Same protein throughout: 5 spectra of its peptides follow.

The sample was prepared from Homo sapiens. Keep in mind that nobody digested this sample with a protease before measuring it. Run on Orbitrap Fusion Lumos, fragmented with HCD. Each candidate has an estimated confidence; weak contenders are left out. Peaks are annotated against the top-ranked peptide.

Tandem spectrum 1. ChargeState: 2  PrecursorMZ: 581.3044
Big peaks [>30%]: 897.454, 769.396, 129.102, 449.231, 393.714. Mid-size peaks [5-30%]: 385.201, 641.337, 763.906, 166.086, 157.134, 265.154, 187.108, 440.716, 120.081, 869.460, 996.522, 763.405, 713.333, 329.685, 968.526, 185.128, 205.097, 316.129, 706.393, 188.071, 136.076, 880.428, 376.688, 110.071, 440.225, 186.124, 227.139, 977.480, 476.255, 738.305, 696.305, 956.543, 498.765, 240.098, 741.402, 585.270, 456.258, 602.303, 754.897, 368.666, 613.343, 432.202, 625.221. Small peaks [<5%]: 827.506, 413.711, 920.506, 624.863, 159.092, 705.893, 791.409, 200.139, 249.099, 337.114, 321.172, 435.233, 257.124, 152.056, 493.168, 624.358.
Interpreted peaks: y1 +F 166.086 | y2 +V 265.154 | y8 977.480 | b2 +AL 185.128 | b4 +DR 456.258 | b6 +GQ 641.337 | b6^2 321.172 | b7 +Q 769.396 | b7^2 385.201 | b8 +Q 897.454 | b8^2 449.231 | b9 +V 996.522 | b9^2 498.765 | b7-17^2 376.688 | b8-17 880.428 | b8-18^2 440.225 | b8-17^2 440.716 | a2 157.134 | a6 613.343 | a7 741.402 | a8 869.460 | a9 968.526 | int(QQ) 257.124 | immonium F 120.081
First choice: ALDRGQQQVF
Reliability: 99%

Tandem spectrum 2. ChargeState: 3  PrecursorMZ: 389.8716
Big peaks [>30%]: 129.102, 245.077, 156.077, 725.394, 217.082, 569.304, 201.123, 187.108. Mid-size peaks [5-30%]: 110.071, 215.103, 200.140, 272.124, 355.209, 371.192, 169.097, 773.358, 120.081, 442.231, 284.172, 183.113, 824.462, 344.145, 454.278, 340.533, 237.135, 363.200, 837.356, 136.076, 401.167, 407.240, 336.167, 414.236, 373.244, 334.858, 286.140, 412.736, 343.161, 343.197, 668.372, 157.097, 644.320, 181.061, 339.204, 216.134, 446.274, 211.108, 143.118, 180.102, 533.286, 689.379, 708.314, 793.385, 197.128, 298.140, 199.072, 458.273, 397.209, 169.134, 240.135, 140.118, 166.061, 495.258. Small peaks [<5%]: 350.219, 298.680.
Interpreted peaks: y1 +H 156.077 | y2 +K 284.172 | y3 +A 355.209 | y4 +V 454.278 | y5 +D 569.304 | y6 +V 668.372 | y7 +G 725.394 | y7^2 363.200 | y8 +V 824.462 | y8^2 412.736 | b2 +VD 215.103 | b3 +E 344.145 | a2 187.108 | int(GVD) 272.124 | int(EVG) 286.140 | int(VGVD) 371.192 | int(DEVG) 401.167 | int(DVAK) 414.236 | immonium H 110.071
First choice: VDEVGVDVAKH
Reliability: 99%

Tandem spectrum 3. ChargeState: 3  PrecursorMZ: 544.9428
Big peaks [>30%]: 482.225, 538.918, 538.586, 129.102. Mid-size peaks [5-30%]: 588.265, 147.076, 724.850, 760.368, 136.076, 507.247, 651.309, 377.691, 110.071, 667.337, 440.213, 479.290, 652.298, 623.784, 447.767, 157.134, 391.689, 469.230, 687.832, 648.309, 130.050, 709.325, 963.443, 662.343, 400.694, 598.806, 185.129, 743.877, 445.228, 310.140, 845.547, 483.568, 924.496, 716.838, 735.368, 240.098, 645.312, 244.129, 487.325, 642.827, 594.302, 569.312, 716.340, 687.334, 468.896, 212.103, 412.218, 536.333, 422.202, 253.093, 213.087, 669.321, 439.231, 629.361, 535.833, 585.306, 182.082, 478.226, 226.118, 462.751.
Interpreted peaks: y1 +Q 147.076 | y2 +Y 310.140 | y4 +KF 585.306 | y7 +PNK 924.496 | y7^2 462.751 | y10^2 +ANS 598.806 | y11^2 +H 667.337 | y11^3 445.228 | y12^2 +D 724.850 | y12^3 483.568 | y13^2 +A 760.368 | y13^3 507.247 | b2 +LA 185.129 | b7 709.325 | b12^2 662.343 | b13^2 +Y 743.877 | y1-17 130.050 | y12-17^2 716.340 | b13-17^2 735.368 | a2 157.134 | int(KFY) 439.231 | immonium H 110.071 | immonium Y 136.076 | y12-17^2 iso1 716.838
First choice: LADHANSPNKKFYQ
Reliability: 99%

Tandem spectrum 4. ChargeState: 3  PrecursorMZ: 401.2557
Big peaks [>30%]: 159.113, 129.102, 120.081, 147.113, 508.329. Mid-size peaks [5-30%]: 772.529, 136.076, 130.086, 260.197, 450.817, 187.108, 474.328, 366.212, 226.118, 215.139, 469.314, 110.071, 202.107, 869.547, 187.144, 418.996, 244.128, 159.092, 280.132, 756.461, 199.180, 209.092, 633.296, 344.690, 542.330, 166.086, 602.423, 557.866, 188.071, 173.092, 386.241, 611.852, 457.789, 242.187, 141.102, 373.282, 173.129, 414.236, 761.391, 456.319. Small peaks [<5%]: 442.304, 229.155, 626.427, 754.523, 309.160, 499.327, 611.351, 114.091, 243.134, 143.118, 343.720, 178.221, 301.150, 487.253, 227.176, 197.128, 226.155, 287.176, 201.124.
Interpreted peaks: y1 +K 147.113 | y2 +L 260.197 | y3 +I 373.282 | y3^2 187.144 | y4 +T 474.328 | y5 +K 602.423 | y7 +GL 772.529 | y8^2 +K 450.817 | y9^2 +D 508.329 | y10^2 +V 557.866 | b2 +SV 187.108 | b5 +DKG 487.253 | b5^2 244.128 | y1-18 129.102 | y1-17 130.086 | y2-18 242.187 | y4-18 456.319 | y4-17^2 229.155 | y7-18 754.523 | y8-17^2 442.304 | y9-18^2 499.327 | a2 159.113 | int(TI-18) 197.128 | int(IL-28) 199.180 | int(TI) 215.139 | int(IL) 227.176 | int(DKG) 301.150 | int(DKGL) 414.236
First choice: SVDKGLKTILK
Reliability: 99%

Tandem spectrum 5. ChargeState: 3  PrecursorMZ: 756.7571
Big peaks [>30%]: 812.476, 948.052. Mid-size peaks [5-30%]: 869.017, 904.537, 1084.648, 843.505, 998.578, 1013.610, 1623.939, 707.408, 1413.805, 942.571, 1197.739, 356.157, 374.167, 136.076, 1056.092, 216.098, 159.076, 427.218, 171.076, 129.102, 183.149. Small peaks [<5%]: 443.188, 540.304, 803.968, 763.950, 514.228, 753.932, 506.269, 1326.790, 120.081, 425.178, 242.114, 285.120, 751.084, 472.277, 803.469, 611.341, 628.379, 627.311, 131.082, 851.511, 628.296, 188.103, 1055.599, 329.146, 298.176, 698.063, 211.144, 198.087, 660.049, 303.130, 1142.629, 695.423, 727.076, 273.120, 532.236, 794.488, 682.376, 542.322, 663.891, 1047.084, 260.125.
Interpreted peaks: y4 472.277 | y5 +R 628.379 | y7 +SK 843.505 | y8 +V 942.571 | y9 +A 1013.610 | y10 +A 1084.648 | y11 +I 1197.739 | y12^2 +E 663.891 | y13 +S 1413.805 | y13^2 707.408 | y14^2 +I 763.950 | y15 +P 1623.939 | y15^2 812.476 | y16^2 +L 869.017 | y17^2 +A 904.537 | y18^2 +S 948.052 | y19^2 +T 998.578 | y20^2 +N 1055.599 | b2 +AS 159.076 | b3 +N 273.120 | b4 +T 374.167 | b6 +SA 532.236 | y15-18^2 803.469 | y15-17^2 803.968 | y20-17^2 1047.084 | b4-18 356.157 | b5-18 443.188 | b6-18 514.228 | b7-18 627.311 | b7-17 628.296 | a2 131.082 | prec-17^3 751.084 | int(LP-28) 183.149 | int(NT-28) 188.103 | int(NT-18) 198.087 | int(LP) 211.144 | int(NT) 216.098 | int(TSA-18) 242.114 | int(TSA) 260.125 | int(SNT-18) 285.120 | int(PIS) 298.176 | int(SNT) 303.130 | int(PISE) 427.218 | int(PISEI) 540.304 | int(PISEIA) 611.341 | y20^2 iso1 1056.092
First choice: ASNTSALPISEIAAVSKRPEKV
Reliability: 99%

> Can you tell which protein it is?
Trifunctional enzyme subunit alpha, mitochondrial (HADHA, P40939).

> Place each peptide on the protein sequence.
SVDKGLKTILK (380-390), ALDRGQQQVF (396-405), ASNTSALPISEIAAVSKRPEKV (473-494), VDEVGVDVAKH (588-598), LADHANSPNKKFYQ (750-763).

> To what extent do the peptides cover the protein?
9% of the protein: 68 of 763 residues.